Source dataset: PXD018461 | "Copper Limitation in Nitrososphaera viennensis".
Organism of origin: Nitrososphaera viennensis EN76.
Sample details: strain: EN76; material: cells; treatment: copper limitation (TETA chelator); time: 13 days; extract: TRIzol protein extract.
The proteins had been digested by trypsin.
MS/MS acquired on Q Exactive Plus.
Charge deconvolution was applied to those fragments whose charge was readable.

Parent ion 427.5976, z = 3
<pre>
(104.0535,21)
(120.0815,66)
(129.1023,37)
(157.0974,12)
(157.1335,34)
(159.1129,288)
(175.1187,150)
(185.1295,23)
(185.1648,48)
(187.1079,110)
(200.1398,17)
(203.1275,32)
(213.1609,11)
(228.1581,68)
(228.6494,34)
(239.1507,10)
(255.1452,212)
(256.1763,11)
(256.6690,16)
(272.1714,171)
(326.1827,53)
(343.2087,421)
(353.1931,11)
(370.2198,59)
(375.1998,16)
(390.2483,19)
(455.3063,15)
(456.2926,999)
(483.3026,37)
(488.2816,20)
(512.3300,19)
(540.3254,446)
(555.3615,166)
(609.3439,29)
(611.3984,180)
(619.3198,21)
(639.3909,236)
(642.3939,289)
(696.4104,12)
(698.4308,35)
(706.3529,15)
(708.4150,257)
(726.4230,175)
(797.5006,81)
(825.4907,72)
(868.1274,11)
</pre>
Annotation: y1 +R (175.1187); y2 +P (272.1714); y3 +A (343.2087); y4 +I (456.2926); y4^2 (228.6494); y5 +V (555.3615); y6 +S (642.3939); b2 +VR (256.1763); b3 +N (370.2198); b4 +I (483.3026); b5 +G (540.3254); b6 +V (639.3909); b7 +S (726.4230); b8 +V (825.4907); y2-NH3 (255.1452); y3-NH3 (326.1827); b2-NH3 (239.1507); b3-NH3 (353.1931); b7-H2O (708.4150); a4 (455.3063); a5 (512.3300); a6 (611.3984); a7 (698.4308); a8 (797.5006); int GV-CO (129.1023); int GV (157.0974); int IA-CO (157.1335); int VS-CO (159.1129); int IA (185.1295); int VI-CO (185.1648); int VS (187.1079); int VI (213.1609)
Candidate: VRNIGVSVIAPR
Probability correct: 99%
Molecular formula: C56H101N19O15 | Mass error: -1.2 ppm | Protein match: Small ribosomal subunit protein uS17 (rps17p, A0A060HH64) | Protein positions: 2-13 | Protein's organism: Nitrososphaera viennensis | Neutral mass: 1279.771 Da